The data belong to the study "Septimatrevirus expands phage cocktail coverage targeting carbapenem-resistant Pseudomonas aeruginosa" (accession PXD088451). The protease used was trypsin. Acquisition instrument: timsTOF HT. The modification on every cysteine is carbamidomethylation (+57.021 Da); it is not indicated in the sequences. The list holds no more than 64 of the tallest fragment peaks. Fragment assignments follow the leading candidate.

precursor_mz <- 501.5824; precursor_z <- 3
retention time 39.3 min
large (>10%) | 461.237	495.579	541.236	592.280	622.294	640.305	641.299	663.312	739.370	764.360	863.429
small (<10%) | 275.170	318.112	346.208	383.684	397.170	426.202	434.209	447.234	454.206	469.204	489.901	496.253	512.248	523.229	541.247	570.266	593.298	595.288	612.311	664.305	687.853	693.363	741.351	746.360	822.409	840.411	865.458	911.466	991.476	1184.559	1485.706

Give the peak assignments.
* 275.170 = y3
* 346.208 = y4
* 461.237 = y5
* 592.280 = y6
* 663.312 = y7
* 764.360 = y8
* 863.429 = y9
* 454.206 = b4
* 541.236 = b5
* 640.305 = b6
* 739.370 = b7
* 840.411 = b8
* 911.466 = b9
* 746.360 = y8-H2O
* 523.229 = b5-H2O
* 622.294 = b6-H2O
* 822.409 = b8-H2O
* 447.234 = b9-H2O++
* 570.266 = b11-H2O++
* 641.299 = b13-H2O++
* 612.311 = a6
* 495.579 = p-H2O+++
* 318.112 = int AMD

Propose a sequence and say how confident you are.
STHQSVVTAMDAAGK (99%)

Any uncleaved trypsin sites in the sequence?
No.